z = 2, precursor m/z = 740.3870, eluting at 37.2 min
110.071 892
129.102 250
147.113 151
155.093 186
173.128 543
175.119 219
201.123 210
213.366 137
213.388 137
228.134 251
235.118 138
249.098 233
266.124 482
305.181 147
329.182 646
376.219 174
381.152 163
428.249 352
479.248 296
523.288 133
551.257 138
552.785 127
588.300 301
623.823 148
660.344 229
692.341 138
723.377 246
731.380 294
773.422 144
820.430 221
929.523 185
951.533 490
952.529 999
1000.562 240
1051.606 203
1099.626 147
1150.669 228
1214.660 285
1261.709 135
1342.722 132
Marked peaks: 147.11 -> y(1), 305.18 -> y(3), 376.22 -> y(4), 523.29 -> y(5), 660.34 -> y(6), 773.42 -> y(7), 929.52 -> y(9), 1000.56 -> y(10), 1099.63 -> y(11), 1214.66 -> y(12), 1342.72 -> y(13), 266.12 -> b(2), 381.15 -> b(3), 551.26 -> b(5), 820.43 -> b(8), 479.25 -> b(9)²⁺, 552.79 -> b(10)²⁺, 588.30 -> b(11)²⁺, 623.82 -> b(12)²⁺, 129.10 -> y(1)-H2O, 249.10 -> b(2)-NH3, 731.38 -> precursor-H2O²⁺, 228.13 -> internal VAG, 110.07 -> imm H
Ranking:
#1 HQDVAGVIHFAASK: confident
Modifications: none | Chemical formula: C66H102N20O19 | Precursor error: -2.4 ppm | Intensity explained: 54% | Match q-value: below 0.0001 | Precursor neutral mass: 1478.759 Da | Stretches of unproven order: G6-V7

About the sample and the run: Biological source: Maribacter sp. MAR_2009_72. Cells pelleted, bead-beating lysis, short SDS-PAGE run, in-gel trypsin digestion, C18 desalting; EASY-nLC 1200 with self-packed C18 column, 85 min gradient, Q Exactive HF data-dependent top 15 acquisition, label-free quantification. Digestion was done with trypsin. The instrument in this experiment was Q Exactive HF; ions were fragmented by HCD.